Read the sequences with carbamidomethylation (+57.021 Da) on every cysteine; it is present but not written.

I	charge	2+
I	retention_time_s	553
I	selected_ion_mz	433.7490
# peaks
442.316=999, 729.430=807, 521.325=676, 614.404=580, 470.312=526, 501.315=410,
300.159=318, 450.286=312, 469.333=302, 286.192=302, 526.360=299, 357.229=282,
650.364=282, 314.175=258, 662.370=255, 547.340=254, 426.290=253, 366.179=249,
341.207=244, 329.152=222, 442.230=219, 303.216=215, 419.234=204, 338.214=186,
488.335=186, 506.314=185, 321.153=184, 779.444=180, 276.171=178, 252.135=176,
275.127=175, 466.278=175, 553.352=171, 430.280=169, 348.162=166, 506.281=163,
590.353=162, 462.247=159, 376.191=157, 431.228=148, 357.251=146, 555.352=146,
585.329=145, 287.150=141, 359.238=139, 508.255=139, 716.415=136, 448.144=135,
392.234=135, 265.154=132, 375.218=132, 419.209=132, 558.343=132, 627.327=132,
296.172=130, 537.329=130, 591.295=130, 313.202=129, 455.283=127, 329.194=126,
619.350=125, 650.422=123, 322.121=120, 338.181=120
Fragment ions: 338.181 is a3 | 359.238 is y3 | 366.179 is b3 | 419.209 is b4-H2O | 430.280 is y4 | 501.315 is y5 | 508.255 is b5 | 614.404 is y6 | 729.430 is y7
Putative peptide: HDIAALAR
P(correct): 0.99
Molecular formula: C37H63N13O11
Theoretical neutral mass: 865.4770 Da
Mass error: +7.4 ppm
Protein match: threonine synthase (LOC123449081, F2D4Q6)
Protein's organism: Hordeum vulgare
Neutral mass: 865.483 Da

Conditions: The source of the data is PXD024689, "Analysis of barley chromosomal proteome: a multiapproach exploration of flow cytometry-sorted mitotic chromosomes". Species sampled: Hordeum vulgare. Sample details: strain: Morex. Peptides were generated by digestion with trypsin. Measured on maXis.